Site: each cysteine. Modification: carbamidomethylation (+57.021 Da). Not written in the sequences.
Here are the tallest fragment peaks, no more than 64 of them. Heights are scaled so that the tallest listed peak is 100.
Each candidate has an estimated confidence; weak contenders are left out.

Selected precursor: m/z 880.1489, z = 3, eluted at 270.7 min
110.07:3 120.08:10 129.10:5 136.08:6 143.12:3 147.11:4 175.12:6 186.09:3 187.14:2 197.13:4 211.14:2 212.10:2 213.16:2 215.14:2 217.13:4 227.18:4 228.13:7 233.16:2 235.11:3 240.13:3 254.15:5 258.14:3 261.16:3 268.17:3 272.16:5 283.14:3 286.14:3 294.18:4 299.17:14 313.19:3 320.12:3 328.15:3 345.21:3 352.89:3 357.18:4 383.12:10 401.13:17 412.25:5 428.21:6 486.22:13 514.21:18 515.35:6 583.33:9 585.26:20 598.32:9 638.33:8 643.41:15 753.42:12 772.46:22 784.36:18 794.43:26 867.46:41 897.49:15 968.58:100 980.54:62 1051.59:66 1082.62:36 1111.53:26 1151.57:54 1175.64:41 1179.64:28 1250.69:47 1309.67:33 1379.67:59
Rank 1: NALLENQLQSFAVQNPVEGAALLAK
Confidence in the match: high
PTMs: none
Chemical formula: C117H192N32O37
Precursor error: +4.6 ppm
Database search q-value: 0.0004
Organism: Toxoplasma gondii
Identified fragments: {"147.11": "y1+", "515.35": "y5+", "643.41": "y7+", "772.46": "y8+", "968.58": "y10+", "1082.62": "y11+", "186.09": "b2+", "299.17": "b3+", "412.25": "b4+", "129.10": "y1-H2O+", "286.14": "int VEG", "313.19": "int GAAL", "357.18": "int LEN", "120.08": "immonium F"}

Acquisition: Species listed for the study: Homo sapiens and Toxoplasma gondii RH. The sample was digested using trypsin. Data acquired on Q Exactive HF.